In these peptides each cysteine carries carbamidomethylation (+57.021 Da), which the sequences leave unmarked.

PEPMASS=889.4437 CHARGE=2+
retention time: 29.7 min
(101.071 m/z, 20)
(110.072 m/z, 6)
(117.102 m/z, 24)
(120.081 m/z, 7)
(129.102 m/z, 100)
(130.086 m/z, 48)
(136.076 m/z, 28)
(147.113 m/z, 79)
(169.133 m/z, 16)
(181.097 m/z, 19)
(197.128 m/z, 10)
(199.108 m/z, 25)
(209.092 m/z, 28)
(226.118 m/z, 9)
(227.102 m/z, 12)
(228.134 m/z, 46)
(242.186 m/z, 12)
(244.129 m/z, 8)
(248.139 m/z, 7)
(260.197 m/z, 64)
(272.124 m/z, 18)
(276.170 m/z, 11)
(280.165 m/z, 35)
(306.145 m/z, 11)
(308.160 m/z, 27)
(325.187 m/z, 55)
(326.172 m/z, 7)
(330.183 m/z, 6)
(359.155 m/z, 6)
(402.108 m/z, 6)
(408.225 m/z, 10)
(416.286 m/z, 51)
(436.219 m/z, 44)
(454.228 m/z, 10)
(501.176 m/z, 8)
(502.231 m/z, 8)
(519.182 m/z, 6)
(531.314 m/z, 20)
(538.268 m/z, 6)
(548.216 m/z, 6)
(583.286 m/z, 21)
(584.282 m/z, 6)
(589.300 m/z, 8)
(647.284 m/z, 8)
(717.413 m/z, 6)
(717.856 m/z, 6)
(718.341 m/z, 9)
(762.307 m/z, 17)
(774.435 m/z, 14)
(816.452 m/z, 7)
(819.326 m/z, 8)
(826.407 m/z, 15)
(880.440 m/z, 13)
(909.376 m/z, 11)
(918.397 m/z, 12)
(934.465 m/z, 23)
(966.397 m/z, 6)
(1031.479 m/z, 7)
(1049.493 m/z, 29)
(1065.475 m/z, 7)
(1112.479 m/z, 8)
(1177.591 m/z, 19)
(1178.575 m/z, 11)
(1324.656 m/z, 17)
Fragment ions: Imm-Q (101.071), Imm-F (120.081), y1-18 (129.102), y1-17 (130.086), y1 (147.113), internal PV-28 (169.133), internal PV (197.128), a2 (199.108), b2-18 (209.092), b2 (227.102), internal VQ (228.134), y2-18 (242.186), internal KD (244.129), y2 (260.197), internal VDG (272.124), internal FK (276.170), b3-18 (308.160), internal PVQ (325.187), b3 (326.172), internal GSVD (359.155), y4 (416.286), b4-18 (436.219), b4 (454.228), y5 (531.314), b5-18 (583.286), y11^2+ (589.300), y7 (717.413), y13-18^2+ (717.856), y13-17^2+ (718.341), y8 (774.435), b7-18 (826.407), precursor-18^2+ (880.440), y9 (934.465), y10-18 (1031.479), y10 (1049.493), y11 (1177.591), y12 (1324.656)
Peptide: EPVQFKDCGSVDGVIK
Probability: 99%
Alternatives: none close
Monoisotopic mass: 1776.8716 Da
Error: +0.7 ppm
Matched intensity: 76%
From protein: NPC intracellular cholesterol transporter 2 (NPC2, P61916)
Protein's organism: Homo sapiens
Order taken from the database: E1-P2, S10-V11, G13-V14

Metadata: The specimen is from Homo sapiens. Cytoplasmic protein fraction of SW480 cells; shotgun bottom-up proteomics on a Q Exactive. Fragmentation method: HCD.